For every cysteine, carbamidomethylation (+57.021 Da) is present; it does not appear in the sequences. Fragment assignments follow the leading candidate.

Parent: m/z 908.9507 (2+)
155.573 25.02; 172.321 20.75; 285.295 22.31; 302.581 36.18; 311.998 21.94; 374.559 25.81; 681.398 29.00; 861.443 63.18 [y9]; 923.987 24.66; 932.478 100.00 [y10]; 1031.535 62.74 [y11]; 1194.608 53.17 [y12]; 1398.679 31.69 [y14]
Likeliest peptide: FSPSGFYVASGDASGIVR (strong, 90%)
Molecular formula: C82H121N21O26 | Calculated monoisotopic mass: 1815.8792 Da | Intensity explained: 60% | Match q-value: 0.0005 | Source protein: Integral membrane bound transporter domain-containing protein (ASPBRDRAFT_117004, A0A1L9UUZ8) | Order not shown by the fragments: F1-S4, G5-F6, S10-R18

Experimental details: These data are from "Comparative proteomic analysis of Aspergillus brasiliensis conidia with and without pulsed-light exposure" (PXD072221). Derived from Aspergillus brasiliensis CBS 101740. Sample conditions: strain: CBS 101740; material: conidia; treatment: pulsed light; dose: 1.24 J/cm2. Protein digestion was performed with trypsin. For these measurements the instrument was Q Exactive HF.